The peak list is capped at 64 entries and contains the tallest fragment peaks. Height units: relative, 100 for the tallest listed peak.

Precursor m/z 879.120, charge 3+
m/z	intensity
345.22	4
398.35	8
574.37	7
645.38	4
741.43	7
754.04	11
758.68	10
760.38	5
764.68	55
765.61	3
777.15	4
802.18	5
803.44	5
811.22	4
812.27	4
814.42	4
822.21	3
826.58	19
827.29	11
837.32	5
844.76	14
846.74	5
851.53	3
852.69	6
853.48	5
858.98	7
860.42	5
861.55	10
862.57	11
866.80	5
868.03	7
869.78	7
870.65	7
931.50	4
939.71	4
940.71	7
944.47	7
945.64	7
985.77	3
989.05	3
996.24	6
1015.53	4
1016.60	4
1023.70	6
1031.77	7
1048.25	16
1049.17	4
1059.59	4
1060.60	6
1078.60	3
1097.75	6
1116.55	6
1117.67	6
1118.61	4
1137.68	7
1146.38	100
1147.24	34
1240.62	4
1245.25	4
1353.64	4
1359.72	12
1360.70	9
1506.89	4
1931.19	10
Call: TGWPVSQNTIHGQITAADLAGDGVVK, probability 99%
PTMs: none; Cleavages seen: 13 of 25; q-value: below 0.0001; Observed mass: 2634.338 Da
Peak annotations:
* 574.37 = y(6)
* 645.38 = y(7)
* 758.68 = y(8)
* 944.47 = y(10)
* 1015.53 = y(11)
* 1116.55 = y(12)
* 940.71 = y(19)++
* 1048.25 = y(21)++
* 1097.75 = y(22)++
* 764.68 = y(23)+++
* 826.58 = y(24)+++
* 870.65 = b(8)
* 811.22 = b(15)++
* 846.74 = b(16)++
* 939.71 = b(18)++
* 1031.77 = b(20)++
* 1245.25 = b(25)++
* 802.18 = b(15)-H2O++
* 1146.38 = y(23)++ or b(23)++

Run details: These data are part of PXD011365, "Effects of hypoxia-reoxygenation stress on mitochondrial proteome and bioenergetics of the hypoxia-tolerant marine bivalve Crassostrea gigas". Material from Magallana gigas was analysed. Sample details: material: gill mitochondria; extract: phosphoprotein-enriched mitochondrial proteins. Enzyme used for proteolysis: trypsin. Fragment m/z values are accurate only to about 0.5.